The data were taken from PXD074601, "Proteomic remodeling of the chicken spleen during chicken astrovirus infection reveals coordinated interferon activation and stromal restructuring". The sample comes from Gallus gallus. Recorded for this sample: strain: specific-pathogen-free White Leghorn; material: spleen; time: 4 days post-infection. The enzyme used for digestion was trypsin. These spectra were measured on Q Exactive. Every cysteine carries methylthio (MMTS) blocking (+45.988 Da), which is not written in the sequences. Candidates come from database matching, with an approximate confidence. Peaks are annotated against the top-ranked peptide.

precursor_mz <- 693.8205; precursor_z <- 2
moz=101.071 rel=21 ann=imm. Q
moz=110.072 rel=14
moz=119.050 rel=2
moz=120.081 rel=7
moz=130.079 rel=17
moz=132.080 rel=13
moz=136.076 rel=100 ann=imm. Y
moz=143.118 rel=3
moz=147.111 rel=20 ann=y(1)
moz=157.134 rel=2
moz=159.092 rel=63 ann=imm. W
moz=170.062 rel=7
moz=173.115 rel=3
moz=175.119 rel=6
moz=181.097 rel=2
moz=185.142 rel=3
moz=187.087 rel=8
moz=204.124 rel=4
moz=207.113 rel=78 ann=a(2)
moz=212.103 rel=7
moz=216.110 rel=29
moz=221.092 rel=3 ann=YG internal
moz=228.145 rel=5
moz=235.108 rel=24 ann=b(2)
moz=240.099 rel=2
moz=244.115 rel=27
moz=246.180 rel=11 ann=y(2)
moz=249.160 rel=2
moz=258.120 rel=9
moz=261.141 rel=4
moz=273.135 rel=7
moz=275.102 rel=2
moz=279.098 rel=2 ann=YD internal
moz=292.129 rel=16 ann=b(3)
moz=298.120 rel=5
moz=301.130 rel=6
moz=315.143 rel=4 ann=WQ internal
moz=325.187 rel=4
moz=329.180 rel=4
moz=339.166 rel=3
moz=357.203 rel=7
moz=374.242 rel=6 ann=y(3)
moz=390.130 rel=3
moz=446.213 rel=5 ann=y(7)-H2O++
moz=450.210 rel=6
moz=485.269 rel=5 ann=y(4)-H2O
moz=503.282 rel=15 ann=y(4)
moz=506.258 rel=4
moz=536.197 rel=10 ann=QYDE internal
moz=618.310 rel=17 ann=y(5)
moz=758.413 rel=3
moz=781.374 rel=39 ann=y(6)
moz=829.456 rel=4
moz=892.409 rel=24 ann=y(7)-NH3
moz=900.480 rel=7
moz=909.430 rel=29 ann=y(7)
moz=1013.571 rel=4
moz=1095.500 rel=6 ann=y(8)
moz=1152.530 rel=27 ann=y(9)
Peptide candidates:
- AYGWQYDEQVK	near certain, 99%
Modifications: none; Elemental formula: C64H87N15O20; Mass error: +0.9 ppm; Matched intensity: 68%; Backbone bonds with an ion: 9 of 10; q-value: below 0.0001; Protein's organism: Gallus gallus; Measured neutral mass: 1385.626 Da; Order not shown by the fragments: A1-Y2